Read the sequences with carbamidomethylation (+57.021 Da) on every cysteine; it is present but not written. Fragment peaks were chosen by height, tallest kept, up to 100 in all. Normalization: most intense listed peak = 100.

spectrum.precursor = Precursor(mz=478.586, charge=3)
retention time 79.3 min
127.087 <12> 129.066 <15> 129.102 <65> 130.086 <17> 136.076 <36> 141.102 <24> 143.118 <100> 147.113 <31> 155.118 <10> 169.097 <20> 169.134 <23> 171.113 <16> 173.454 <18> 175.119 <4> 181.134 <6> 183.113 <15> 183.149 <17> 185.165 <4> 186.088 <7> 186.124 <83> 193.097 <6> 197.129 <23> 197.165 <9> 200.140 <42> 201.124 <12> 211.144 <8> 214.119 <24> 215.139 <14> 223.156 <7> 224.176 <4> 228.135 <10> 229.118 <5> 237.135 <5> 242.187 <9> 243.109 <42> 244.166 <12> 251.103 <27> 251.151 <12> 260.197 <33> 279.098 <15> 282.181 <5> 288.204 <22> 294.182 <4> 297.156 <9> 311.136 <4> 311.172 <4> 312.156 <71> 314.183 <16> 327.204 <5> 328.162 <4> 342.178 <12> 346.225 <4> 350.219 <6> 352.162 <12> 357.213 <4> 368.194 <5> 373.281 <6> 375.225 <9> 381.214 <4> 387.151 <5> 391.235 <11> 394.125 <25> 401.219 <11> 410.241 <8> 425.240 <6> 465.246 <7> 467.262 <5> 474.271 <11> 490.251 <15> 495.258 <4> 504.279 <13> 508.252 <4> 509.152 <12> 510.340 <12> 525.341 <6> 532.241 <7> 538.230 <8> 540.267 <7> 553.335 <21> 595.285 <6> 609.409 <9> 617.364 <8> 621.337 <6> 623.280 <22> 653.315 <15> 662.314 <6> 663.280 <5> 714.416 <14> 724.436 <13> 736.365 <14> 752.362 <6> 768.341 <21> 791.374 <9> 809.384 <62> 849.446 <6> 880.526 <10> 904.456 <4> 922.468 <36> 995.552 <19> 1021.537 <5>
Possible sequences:
1) KIPVDIDYDDLK: 90%
Theoretical neutral mass: 1432.7450 Da; Bond coverage: 8 of 11; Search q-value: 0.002; From protein: tRNA uridine 5-carboxymethylaminomethyl modification enzyme MnmG 2 (mnmG2, Q8RI88); Position in protein: 578-589; Precursor neutral mass: 1432.736 Da; Order not shown by the fragments: K1-I2, P3-D5
Assigned peaks:
129.102 → y1-H2O
130.086 → y1-NH3
136.076 → Y immonium
147.113 → y1
211.144 → b4-NH3 2+
224.176 → b2-H2O
242.187 → b2
260.197 → y2
357.213 → y3-H2O
375.225 → y3
490.251 → y4
525.341 → a5
553.335 → b5
653.315 → y5
768.341 → y6
Probable co-eluting peptide: NVNIDGVDVHILK/3 at m/z 479.27, with b2 214.119, b3 328.162, y3 373.281, y4 510.340, y5 609.409, y6 724.436, y8 880.526, y9 995.552

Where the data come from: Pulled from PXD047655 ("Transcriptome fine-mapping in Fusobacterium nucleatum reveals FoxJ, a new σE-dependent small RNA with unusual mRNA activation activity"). Species of origin: Fusobacterium nucleatum subsp. nucleatum ATCC 23726. Experimental condition: strain: ATCC 23726; material: cells; genome: NZ_CP028109.1. Proteins were digested with trypsin. Recorded with HCD fragmentation (instrument: Orbitrap Fusion).